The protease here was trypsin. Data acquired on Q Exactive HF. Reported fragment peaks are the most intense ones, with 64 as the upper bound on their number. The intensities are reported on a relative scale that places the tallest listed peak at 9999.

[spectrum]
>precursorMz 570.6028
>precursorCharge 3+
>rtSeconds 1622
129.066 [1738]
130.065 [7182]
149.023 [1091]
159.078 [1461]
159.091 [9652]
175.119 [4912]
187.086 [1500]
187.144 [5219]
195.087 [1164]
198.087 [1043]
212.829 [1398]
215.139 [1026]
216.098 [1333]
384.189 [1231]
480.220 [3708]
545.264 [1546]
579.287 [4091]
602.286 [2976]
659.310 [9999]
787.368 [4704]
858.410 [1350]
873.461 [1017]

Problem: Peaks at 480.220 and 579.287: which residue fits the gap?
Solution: The distance between the peaks is 99.067, which fits the residue mass of valine (V), 99.068.

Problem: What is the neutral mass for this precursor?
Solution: First m/z − 1.00728, then × 3: 1708.787 Da.

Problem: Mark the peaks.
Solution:
175.119  y1
545.264  y5
602.286  y6
659.310  y7
787.368  y9
858.410  y10
195.087  b2
480.220  b5
579.287  b6
384.189  y3-NH3
129.066  int(AG)
159.078  int(SA)
198.087  int(SAG-H2O)
216.098  int(SAG)
159.091  Imm-W

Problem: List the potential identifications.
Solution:
1. GHDAVVWSAGAGGGSPER - 99%

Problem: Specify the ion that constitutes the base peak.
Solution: m/z: 659.310 | Ion: y7 | Description: the last 7 residues (GGGSPER), charge 1+

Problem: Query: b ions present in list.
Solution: b2, b5 and b6.

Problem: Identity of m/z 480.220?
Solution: m/z 480.220: b5, the first 5 residues (GHDAV), charge 1+.